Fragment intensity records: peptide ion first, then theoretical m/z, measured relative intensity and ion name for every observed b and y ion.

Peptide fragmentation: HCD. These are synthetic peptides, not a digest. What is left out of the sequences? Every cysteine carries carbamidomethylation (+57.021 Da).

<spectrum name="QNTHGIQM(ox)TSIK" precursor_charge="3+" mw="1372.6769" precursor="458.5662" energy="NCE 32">
<mzs>147.113 241.111 243.109 260.197 269.622 298.160 347.229 362.189 448.277 481.215 514.235 515.771 538.237 566.295 595.312 623.316 651.321 723.371 779.379 836.455 893.476 1030.535</mzs>
<intensities>1.00 0.03 0.02 0.34 0.06 0.02 0.50 0.05 0.59 0.02 0.02 0.19 0.14 0.08 0.40 0.11 0.25 0.27 0.03 0.02 0.15 0.01</intensities>
<annotation>"y1" "b4 2+" "b2" "y2" "b5 2+" "y5 2+" "y3" "y6 2+" "y4" "b4" "b9 2+" "y9 2+" "b5" "y10 2+" "y5" "y11 2+" "b6" "y6" "b7" "y7" "y8" "y9"</annotation>
</spectrum>

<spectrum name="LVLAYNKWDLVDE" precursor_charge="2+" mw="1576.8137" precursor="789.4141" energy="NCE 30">
<mzs>148.060 213.160 263.087 326.244 362.156 397.281 552.298 560.344 674.387 802.482 904.441 988.561 1018.484 1103.588 1181.547 1216.672 1252.584 1315.741 1365.668</mzs>
<intensities>0.41 1.00 0.72 0.37 0.09 0.17 0.08 0.04 0.03 0.04 0.17 0.06 0.11 0.36 0.15 0.19 0.11 0.06 0.11</intensities>
<annotation>"y1" "b2" "y2" "b3" "y3" "b4" "b9 2+" "b5" "b6" "b7" "y7" "b8" "y8" "b9" "y9" "b10" "y10" "b11" "y11"</annotation>
</spectrum>

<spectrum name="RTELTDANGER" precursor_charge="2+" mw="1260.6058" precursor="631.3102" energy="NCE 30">
<mzs>175.119 387.199 479.733 500.283 546.263 601.330 661.290 716.357 762.338 787.394 875.422 901.437 958.459 1004.464 1087.501 1105.512</mzs>
<intensities>0.43 0.15 0.03 0.04 0.99 0.04 0.03 1.00 0.03 0.08 0.17 0.10 0.08 0.04 0.33 0.27</intensities>
<annotation>"y1" "b3" "b9 2+" "b4" "y5" "b5" "y6" "b6" "y7" "b7" "y8" "b8" "b9" "y9" "b10" "y10"</annotation>
</spectrum>